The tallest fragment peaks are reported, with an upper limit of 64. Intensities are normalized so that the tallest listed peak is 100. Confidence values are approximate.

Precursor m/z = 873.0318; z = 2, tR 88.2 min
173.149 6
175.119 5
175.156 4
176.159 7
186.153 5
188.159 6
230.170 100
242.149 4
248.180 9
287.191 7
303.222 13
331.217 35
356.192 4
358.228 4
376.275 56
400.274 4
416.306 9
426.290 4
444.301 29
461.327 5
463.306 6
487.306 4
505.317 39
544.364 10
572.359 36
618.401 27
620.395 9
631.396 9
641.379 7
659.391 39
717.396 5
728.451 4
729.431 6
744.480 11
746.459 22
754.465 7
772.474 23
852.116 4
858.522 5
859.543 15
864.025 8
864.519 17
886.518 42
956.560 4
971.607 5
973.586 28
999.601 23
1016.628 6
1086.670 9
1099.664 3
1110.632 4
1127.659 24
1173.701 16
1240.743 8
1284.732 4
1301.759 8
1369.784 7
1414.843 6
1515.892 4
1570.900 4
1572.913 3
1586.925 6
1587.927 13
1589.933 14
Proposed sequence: [TMT6plex]-TLQSINLQIEK[TMT6plex]
Posterior probability: 99%
Modified residues: a TMT 6/10/11-plex tag on the N-terminus and a TMT 6/10/11-plex tag on K11
Calculated mass: 1744.0500 Da
Precursor neutral mass: 1744.049 Da
Ion assignments: whole tag at 230.170, LQ internal at 242.149, a1 at 303.222, b1 at 331.217, NLQ internal at 356.192, y1 at 376.275, a2 at 416.306, b2-H2O at 426.290, b2 at 444.301, y2-H2O at 487.306, y2 at 505.317, a3 at 544.364, b3 at 572.359, y3 at 618.401, a4 at 631.396, b4-H2O at 641.379, b4 at 659.391, y4-H2O at 728.451, y4-NH3 at 729.431, a5 at 744.480, y4 at 746.459, b5-H2O at 754.465, b5 at 772.474, a6 at 858.522, y5 at 859.543, p-H2O^2 at 864.025, p-NH3^2 at 864.519, b6 at 886.518, y6-NH3 at 956.560, a7 at 971.607, y6 at 973.586, b7 at 999.601, y7 at 1086.670, a8 at 1099.664, b8-NH3 at 1110.632, b8 at 1127.659, y8 at 1173.701, b9 at 1240.743, y9-NH3 at 1284.732, y9 at 1301.759, b10 at 1369.784, y10 at 1414.843

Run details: The origin of the sample is Drosophila melanogaster. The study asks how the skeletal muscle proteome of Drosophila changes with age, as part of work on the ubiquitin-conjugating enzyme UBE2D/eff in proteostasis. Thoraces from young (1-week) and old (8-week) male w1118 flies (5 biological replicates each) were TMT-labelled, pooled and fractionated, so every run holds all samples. Conditions of this sample: run type: fraction series; strain: w1118; material: thorax (skeletal muscle), male; mixed conditions: age 1 week and 8 weeks; fraction: 2. The peptides result from digestion with trypsin. MS instrument: Orbitrap Fusion | fragmentation: HCD.